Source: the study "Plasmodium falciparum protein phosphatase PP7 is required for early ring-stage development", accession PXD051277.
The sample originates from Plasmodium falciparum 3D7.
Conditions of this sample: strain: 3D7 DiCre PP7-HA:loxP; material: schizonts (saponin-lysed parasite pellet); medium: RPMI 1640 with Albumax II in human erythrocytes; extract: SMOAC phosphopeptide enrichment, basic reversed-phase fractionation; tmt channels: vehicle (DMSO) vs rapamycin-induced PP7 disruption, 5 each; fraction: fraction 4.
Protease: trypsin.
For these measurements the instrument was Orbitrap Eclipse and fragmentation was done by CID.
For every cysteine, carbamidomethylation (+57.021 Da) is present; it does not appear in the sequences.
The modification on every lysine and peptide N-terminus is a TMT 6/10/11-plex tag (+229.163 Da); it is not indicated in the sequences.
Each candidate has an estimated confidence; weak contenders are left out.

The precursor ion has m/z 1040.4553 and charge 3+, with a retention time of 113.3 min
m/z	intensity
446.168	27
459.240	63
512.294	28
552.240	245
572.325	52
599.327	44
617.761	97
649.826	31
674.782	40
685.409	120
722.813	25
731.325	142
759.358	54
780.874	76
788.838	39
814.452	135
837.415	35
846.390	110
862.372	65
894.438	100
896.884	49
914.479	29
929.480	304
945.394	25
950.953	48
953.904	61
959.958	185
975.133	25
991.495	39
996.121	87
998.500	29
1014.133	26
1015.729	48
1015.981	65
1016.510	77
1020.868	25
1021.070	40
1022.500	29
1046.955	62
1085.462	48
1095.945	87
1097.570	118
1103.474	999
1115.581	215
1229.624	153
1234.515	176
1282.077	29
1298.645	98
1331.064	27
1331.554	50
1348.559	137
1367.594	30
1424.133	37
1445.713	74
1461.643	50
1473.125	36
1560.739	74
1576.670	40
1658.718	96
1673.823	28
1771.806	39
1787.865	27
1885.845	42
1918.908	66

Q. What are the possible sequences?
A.
- NDLLEDSVNS(ph)FDLNMPCSCSSHLR (0.99)

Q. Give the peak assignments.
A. 1103.474 y9; 929.480 b6; 552.240 y9²⁺; 1115.581 b8; 1234.515 y10; 1229.624 b9; 731.325 y12²⁺; 1348.559 y11; 814.452 b5; 685.409 b4; 1097.570 b8-H2O; 846.390 y7; 1298.645 b10-H3PO4; 617.761 y10²⁺; 1658.718 b12; 1095.945 y18²⁺; 1016.510 b7; 1445.713 b11-H3PO4; 1560.739 b12-H3PO4; 1918.908 b15-H3PO4; 862.372 y14²⁺; 459.240 b2; 1046.955 y18-H3PO4²⁺; 953.904 y16-H3PO4²⁺; 759.358 y6; 572.325 b3; 1331.554 y22²⁺ isotope; 1461.643 y12; 896.884 y15-H3PO4²⁺; 1085.462 y9-H2O; 599.327 y5; 1885.845 b14; 674.782 y11²⁺; 1576.670 y13; 788.838 y13²⁺; 1771.806 b13; 1424.133 b23-H3PO4²⁺; 1473.125 b23²⁺; 1367.594 b22-H3PO4²⁺; 998.500 b7-H2O; 1282.077 y22-H3PO4²⁺; 512.294 y4; 1673.823 b13-H3PO4; 1787.865 b14-H3PO4; 1331.064 y22²⁺; 722.813 y12-NH3²⁺